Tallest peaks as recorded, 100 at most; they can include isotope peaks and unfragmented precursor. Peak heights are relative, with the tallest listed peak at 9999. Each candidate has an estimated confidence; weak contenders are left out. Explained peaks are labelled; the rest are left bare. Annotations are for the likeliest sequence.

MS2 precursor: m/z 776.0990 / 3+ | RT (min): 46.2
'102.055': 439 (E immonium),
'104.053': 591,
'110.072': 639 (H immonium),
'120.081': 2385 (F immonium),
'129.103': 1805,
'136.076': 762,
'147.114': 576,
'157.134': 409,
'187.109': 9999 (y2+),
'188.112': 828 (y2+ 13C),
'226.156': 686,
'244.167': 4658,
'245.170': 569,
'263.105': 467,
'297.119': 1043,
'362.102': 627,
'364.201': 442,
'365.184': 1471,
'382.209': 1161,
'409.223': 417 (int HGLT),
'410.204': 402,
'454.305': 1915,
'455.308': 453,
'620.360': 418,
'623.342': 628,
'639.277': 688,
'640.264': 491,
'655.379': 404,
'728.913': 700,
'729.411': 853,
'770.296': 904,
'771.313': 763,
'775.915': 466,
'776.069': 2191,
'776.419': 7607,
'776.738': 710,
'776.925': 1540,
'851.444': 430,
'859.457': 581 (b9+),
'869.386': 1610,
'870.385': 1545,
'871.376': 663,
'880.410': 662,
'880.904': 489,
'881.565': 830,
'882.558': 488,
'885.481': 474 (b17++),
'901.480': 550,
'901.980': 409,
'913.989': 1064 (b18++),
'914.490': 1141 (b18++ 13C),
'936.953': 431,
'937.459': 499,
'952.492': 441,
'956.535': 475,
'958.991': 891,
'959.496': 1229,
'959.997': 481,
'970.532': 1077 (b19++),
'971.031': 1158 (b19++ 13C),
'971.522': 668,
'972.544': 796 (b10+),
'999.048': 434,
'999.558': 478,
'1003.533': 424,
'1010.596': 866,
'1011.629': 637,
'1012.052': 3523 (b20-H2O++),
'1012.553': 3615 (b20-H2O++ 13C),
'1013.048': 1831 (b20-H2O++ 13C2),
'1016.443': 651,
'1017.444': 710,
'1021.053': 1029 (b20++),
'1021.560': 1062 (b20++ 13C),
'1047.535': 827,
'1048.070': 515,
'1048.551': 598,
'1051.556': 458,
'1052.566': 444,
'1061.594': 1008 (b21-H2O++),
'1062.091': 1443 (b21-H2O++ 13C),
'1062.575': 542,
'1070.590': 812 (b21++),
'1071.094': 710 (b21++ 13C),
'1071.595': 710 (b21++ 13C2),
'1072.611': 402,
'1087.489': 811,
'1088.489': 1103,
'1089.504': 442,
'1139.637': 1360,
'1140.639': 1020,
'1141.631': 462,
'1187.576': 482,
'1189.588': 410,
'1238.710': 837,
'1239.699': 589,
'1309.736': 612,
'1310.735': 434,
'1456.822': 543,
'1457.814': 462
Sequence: KLGTASTAELVTFAIEHGLTVPA
Reliability: 0.90
PTMs: none | Formula: C105H172N26O33 | Precursor mass error: +7.4 ppm | Backbone bonds with an ion: 7 of 22 | Precursor neutral mass: 2325.275 Da | Order not shown by the fragments: K1-E9, V11-H17, P22-A23

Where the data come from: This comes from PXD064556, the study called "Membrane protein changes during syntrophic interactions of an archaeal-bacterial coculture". The study covers Nitratidesulfovibrio vulgaris str. Hildenborough and Methanococcus maripaludis S2. Protein cleavage by trypsin. Spectra from Orbitrap Exploris 480, fragmentation method HCD.